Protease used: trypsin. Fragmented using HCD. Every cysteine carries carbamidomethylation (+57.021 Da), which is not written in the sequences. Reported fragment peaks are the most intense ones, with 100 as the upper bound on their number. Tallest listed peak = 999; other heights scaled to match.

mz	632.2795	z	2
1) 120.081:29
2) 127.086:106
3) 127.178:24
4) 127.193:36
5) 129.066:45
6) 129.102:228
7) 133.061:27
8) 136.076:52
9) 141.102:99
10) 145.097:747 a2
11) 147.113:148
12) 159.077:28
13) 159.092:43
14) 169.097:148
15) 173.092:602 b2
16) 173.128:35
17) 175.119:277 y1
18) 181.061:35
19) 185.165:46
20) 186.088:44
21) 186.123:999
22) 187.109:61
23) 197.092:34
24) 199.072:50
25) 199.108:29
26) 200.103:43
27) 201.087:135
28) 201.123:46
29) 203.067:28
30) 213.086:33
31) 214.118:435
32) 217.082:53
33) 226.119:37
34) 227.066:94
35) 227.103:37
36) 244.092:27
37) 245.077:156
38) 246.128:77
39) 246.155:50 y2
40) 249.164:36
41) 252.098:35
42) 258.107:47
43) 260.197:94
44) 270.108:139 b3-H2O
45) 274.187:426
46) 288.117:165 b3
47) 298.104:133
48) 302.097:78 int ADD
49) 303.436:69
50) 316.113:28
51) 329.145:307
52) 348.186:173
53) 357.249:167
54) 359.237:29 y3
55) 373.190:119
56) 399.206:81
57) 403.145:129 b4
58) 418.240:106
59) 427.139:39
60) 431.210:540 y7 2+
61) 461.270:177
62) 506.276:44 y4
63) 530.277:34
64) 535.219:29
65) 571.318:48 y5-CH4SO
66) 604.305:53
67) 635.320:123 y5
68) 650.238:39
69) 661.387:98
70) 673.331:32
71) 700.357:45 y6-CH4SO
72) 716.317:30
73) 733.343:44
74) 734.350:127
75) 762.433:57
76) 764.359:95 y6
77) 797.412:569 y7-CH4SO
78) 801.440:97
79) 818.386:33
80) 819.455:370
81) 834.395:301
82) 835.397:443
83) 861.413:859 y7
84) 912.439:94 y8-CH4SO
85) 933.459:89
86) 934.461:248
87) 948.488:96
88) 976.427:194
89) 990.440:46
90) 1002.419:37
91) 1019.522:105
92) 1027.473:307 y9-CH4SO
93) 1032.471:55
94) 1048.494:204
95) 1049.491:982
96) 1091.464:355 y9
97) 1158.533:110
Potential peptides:
1. TADDPEEM[+15.9949]IAR, secure
Formula: C50H82N14O22S
Calculated mass: 1262.5449 Da
Error: -0.3 ppm
Share of listed intensity explained: 36%
Observed mass: 1262.544 Da
Termini: one end was not made by the enzyme